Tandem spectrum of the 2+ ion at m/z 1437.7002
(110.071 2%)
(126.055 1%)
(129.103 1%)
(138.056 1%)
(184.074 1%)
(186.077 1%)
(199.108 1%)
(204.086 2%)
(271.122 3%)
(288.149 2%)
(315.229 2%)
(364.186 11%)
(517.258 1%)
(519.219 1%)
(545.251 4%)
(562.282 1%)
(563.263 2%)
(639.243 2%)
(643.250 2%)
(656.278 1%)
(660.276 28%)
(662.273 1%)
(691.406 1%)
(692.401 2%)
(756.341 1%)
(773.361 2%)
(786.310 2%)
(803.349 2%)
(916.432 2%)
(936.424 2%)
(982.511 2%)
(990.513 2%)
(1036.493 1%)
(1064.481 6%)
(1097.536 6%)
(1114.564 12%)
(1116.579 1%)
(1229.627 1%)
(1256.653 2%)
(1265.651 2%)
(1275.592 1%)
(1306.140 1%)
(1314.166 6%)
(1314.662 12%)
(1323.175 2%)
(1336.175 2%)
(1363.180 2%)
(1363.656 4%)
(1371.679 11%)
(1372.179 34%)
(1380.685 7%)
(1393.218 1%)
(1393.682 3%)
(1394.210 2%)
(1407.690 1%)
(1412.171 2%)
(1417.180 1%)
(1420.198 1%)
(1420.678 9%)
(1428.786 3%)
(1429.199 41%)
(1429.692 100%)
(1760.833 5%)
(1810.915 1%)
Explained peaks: 110.07 (H immonium); 271.12 (b2-NH3); 288.15 (b2); 517.26 (a4); 519.22 (y4); 545.25 (b4); 639.24 (y5-NH3); 643.25 (b5-NH3); 656.28 (y5); 660.28 (b5); 756.34 (b6-NH3); 773.36 (b6); 786.31 (y6-NH3); 803.35 (y6); 916.43 (y7); 936.42 (b7); 1036.49 (a8); 1064.48 (b8); 1097.54 (y9-NH3); 1114.56 (y9); 1256.65 (b21++); 1275.59 (b10); 1314.17 (b22++); 1314.66 (b22++ isotope); 1363.18 (b23-NH3++); 1363.66 (y23-NH3++); 1371.68 (b23++); 1372.18 (y23++); 1429.20 (precursor-NH3++); 1429.69 (precursor-NH3++ isotope); 1760.83 (b15); 1810.92 (y16)
Peptide: MRQEDIYQPNSAVLDVVIFHRDDN
Confidence: very high, 99%
Chemical formula: C124H192N36O41S; Calculated monoisotopic mass: 2873.3766 Da; Error: +3.2 ppm; Intensity explained: 81%; Cleavages seen: 16 of 23; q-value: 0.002; Protein: Allergen Cr-PI (LOC103514781, A0A1S4EI64); Organism: Diaphorina citri; Stretches of unproven order: Q3-E4, P9-N10, S11-D15

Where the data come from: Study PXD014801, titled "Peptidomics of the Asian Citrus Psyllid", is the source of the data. Sample source (organism): Diaphorina citri. Data were acquired on peptides that had not been treated with a protease. The instrument in this experiment was Orbitrap Fusion Lumos.